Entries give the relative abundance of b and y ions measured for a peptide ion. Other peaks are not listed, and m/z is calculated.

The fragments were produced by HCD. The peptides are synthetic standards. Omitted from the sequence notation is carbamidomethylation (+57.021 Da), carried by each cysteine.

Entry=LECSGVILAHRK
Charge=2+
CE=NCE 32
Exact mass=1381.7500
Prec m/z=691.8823
Mass,int,annotation
147.113,0.04,y_1
243.134,0.45,b_2
303.214,0.19,y_2
369.243,0.02,y_6^2
403.165,0.24,b_3
418.777,0.02,y_7^2
440.273,0.33,y_3
447.288,0.06,y_8^2
490.197,0.02,b_4
490.804,0.06,y_9^2
511.310,0.59,y_4
547.218,0.09,b_5
570.819,0.85,y_10^2
618.830,0.07,b_11^2
624.394,0.74,y_5
635.340,0.32,y_11^2
646.286,0.16,b_6
737.478,1.00,y_6
759.371,0.08,b_7
836.547,0.19,y_7
872.455,0.02,b_8
893.568,0.57,y_8
943.492,0.02,b_9
980.600,0.67,y_9
1140.631,0.62,y_10
1236.652,0.02,b_11
1269.673,0.07,y_11
//

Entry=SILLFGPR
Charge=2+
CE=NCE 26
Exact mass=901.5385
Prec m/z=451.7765
Mass,int,annotation
175.119,0.01,y_1
201.123,0.53,b_2
238.634,0.01,y_4^2
272.172,0.02,y_2
295.176,0.01,y_5^2
314.207,0.33,b_3
329.193,0.22,y_3
351.719,0.06,y_6^2
408.261,0.01,y_7^2
427.292,0.06,b_4
476.262,0.67,y_4
574.360,0.01,b_5
589.346,0.50,y_5
631.381,0.01,b_6
702.430,1.00,y_6
815.514,0.01,y_7
//

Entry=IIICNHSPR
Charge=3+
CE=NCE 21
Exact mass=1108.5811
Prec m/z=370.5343
Mass,int,annotation
175.119,0.03,y_1
227.175,0.18,b_2
248.635,0.02,y_4^2
272.172,0.06,y_2
305.656,0.02,y_5^2
359.204,0.08,y_3
385.672,0.19,y_6^2
442.214,1.00,y_7^2
496.263,0.07,y_4
498.756,0.44,y_8^2
610.306,0.09,y_5
770.336,0.06,y_6
//

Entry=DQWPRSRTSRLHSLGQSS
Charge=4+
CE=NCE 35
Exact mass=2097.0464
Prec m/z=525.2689
Mass,int,annotation
106.050,0.51,y_1
193.082,0.27,y_2
244.093,0.07,b_2
461.913,0.01,b_11^3
463.733,0.02,b_7^2
472.583,0.01,y_13^3
492.765,0.01,y_9^2
507.599,0.06,b_12^3
536.610,0.16,b_13^3
574.305,0.18,b_14^3
593.312,0.60,b_15^3
635.998,1.00,b_16^3
665.009,0.13,b_17^3
889.464,0.03,b_15^2
953.493,0.01,b_16^2
//

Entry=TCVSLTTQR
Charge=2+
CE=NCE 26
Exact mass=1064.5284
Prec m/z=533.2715
Mass,int,annotation
175.119,0.03,y_1
262.086,0.73,b_2
303.178,0.03,y_2
361.154,0.17,b_3
402.732,0.01,y_7^2
404.225,0.09,y_3
448.186,0.05,b_4
482.748,0.10,y_8^2
505.273,0.25,y_4
561.270,0.01,b_5
618.357,0.15,y_5
662.318,0.01,b_6
705.389,0.98,y_6
804.457,1.00,y_7
964.488,0.03,y_8
//

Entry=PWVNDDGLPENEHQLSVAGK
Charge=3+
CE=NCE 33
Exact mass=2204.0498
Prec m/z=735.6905
Mass,int,annotation
147.113,0.28,y_1
204.134,0.31,y_2
275.171,0.33,y_3
284.139,1.00,b_2
374.240,0.06,y_4
383.208,0.14,b_3
420.240,0.06,y_8^2
461.272,0.09,y_5
541.783,0.07,y_10^2
574.356,0.08,y_6
612.278,0.07,b_5
654.831,0.57,y_12^2
702.414,0.07,y_7
739.884,0.10,y_14^2
797.397,0.07,y_15^2
816.358,0.05,b_14^2
839.473,0.12,y_8
911.932,0.10,y_17^2
961.466,0.14,y_18^2
1054.506,0.07,y_19^2
1082.559,0.11,y_10
1308.654,0.33,y_12
//

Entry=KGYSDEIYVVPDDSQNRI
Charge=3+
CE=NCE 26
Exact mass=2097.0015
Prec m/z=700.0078
Mass,int,annotation
132.102,0.01,y_1
397.190,0.01,b_7^2
402.246,0.02,y_3
472.725,0.90,y_8^2
478.722,0.12,b_8^2
522.259,0.10,y_9^2
528.256,0.07,b_9^2
530.305,0.02,y_4
577.790,0.01,b_10^2
617.337,0.06,y_5
680.289,0.03,b_6
732.363,0.09,y_6
793.373,0.22,b_7
847.390,0.10,y_7
944.443,1.00,y_8
956.436,0.35,b_8
1043.512,0.06,y_9
1055.504,0.44,b_9
1142.580,0.01,y_10
1154.573,0.17,b_10
//

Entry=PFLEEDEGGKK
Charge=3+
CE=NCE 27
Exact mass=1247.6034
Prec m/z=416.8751
Mass,int,annotation
147.113,0.19,y_1
166.618,0.02,y_3^2
195.129,0.22,y_4^2
245.128,0.56,b_2
259.650,0.16,y_5^2
275.208,0.05,y_2
317.164,0.16,y_6^2
332.229,0.12,y_3
358.213,0.40,b_3
381.685,0.03,y_7^2
389.251,1.00,y_4
446.206,0.12,y_8^2
487.255,0.50,b_4
502.748,0.51,y_9^2
518.293,0.34,y_5
576.283,0.48,y_10^2
616.298,0.30,b_5
633.320,0.30,y_6
731.325,0.50,b_6
762.363,0.31,y_7
891.405,0.36,y_8
1004.490,0.05,y_9
//

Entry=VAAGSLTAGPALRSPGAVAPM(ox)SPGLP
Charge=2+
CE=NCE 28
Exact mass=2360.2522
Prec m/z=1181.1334
Mass,int,annotation
116.071,0.03,y_1
171.113,0.04,b_2
229.155,0.06,y_2
286.176,0.02,y_3
299.171,0.03,b_4
383.229,0.56,y_4
386.203,0.04,b_5
470.261,0.14,y_5
499.287,0.06,b_6
583.338,0.02,b_13^2
617.296,0.02,y_6
714.349,0.51,y_7
728.394,0.07,b_9
739.410,0.02,b_17^2
785.386,0.18,y_8
788.944,0.03,b_18^2
824.462,0.04,b_19^2
896.484,0.03,b_11
990.023,0.04,b_22^2
1009.568,0.03,b_12
1032.051,0.02,y_22^2
1067.060,0.02,b_24^2
1109.566,0.07,y_12
1123.602,0.05,b_25^2
1165.669,0.13,b_13
1196.598,0.02,y_13
1252.701,0.16,b_14
1352.699,0.06,y_14
1406.775,0.09,b_16
1477.812,0.12,b_17
1576.881,0.42,b_18
1633.873,0.08,y_17
1647.918,1.00,b_19
1690.895,0.12,y_18
1761.932,0.03,y_19
1892.006,0.03,b_21
1979.038,0.06,b_22
//